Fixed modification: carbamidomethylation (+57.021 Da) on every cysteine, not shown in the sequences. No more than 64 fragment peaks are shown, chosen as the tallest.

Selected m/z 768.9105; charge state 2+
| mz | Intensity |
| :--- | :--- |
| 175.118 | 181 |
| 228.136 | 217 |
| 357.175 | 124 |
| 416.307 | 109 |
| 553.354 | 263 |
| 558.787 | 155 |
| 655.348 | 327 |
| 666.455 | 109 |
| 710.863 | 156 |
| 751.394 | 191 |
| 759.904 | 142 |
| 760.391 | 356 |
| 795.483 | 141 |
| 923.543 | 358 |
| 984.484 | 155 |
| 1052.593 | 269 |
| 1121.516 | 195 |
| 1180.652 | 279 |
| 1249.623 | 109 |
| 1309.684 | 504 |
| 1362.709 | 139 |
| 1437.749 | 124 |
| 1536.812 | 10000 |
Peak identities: 175.118: y1 +R, 553.354: y4 +HKI, 795.483: y6 +EI, 923.543: y7 +Q, 1052.593: y8 +E, 1180.652: y9 +Q, 1309.684: y10 +E, 655.348: y10++, 1437.749: y11 +Q, 228.136: b2 +VQ, 357.175: b3 +E, 1121.516: b9, 1249.623: b10 +K, 1362.709: b11 +I, 710.863: y11-NH3++, 759.904: prec-H2O++, 760.391: prec-NH3++, 1536.812: prec
Suggested sequence: VQEQEQEIHKIR 99%
Calculated mass: 1535.8056 Da
Explained intensity: 95%
Backbone bonds with an ion: 10 of 11
Measured neutral mass: 1535.806 Da
Residues the ladder does not order: E7-I8

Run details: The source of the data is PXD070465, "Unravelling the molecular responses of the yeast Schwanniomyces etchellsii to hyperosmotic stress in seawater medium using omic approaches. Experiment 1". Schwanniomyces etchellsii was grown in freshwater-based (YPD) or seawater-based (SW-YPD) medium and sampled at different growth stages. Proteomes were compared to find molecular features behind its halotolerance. The sample: organism: Schwanniomyces etchellsii; strain: CECT 11406; material: yeast cells. The digestion used trypsin. The mass spectrometer was TripleTOF 6600+.